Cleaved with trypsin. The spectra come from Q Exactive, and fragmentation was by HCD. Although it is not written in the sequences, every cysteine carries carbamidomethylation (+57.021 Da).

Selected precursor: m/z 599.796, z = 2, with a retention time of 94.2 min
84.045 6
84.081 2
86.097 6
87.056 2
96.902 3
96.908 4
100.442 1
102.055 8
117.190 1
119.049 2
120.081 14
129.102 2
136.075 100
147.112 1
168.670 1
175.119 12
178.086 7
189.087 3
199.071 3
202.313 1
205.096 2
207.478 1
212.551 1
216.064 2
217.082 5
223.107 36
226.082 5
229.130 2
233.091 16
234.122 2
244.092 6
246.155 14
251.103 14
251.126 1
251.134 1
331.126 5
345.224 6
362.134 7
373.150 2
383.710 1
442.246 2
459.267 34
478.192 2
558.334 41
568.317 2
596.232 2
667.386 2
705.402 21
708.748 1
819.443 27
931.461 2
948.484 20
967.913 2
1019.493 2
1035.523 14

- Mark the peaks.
  175.119 is y1, 246.155 is y2, 345.224 is y3, 459.267 is y4, 558.334 is y5, 705.402 is y6, 819.443 is y7, 948.484 is y8, 1035.523 is y9, 251.103 is b2, 229.130 is y2-NH3, 931.461 is y8-NH3, 233.091 is b2-H2O, 362.134 is b3-H2O, 223.107 is a2, 189.087 is internal SE-CO, 199.071 is internal SE-H2O, 217.082 is internal SE, 226.082 is internal EN-H2O, 244.092 is internal EN, 331.126 is internal SEN, 478.192 is internal SENF, 84.045 is imm. E-H2O, 87.056 is imm. N, 102.055 is imm. E, 120.081 is imm. F, 136.075 is imm. Y

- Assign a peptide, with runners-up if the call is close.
  YSENFVNVAR (confidence 99%)

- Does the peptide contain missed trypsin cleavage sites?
  Zero.

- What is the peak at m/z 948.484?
  m/z 948.484 represents y8, namely the last 8 residues (ENFVNVAR), charge 1+.